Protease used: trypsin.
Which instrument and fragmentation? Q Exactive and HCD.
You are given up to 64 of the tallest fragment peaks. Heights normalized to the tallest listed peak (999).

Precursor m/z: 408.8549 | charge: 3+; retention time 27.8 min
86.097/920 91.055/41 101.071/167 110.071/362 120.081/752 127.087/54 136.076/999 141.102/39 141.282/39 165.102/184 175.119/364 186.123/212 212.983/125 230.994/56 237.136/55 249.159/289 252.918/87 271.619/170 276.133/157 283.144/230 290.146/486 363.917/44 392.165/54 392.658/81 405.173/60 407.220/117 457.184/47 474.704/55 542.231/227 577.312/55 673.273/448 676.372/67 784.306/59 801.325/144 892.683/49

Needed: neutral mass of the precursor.
A neutral mass of 1223.543 Da follows from (m/z − 1.00728) × 3.

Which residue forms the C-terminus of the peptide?
R, arginine.

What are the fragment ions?
y1 +R at 175.119, y2 +D at 290.146, y3 +D at 405.173, y4 +H at 542.231, y4^2+ at 271.619, y5 +M at 673.273, y6 +Q at 801.325, y7^2+ +F at 474.704, y6-NH3 at 784.306, y6-H2O^2+ at 392.165, y6-NH3^2+ at 392.658, a2 at 249.159, int FQ at 276.133, imm(L/I) at 86.097, imm(Q) at 101.071, imm(H) at 110.071, imm(F) at 120.081, imm(Y) at 136.076

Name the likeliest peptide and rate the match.
* LYFQMHDDR, 99%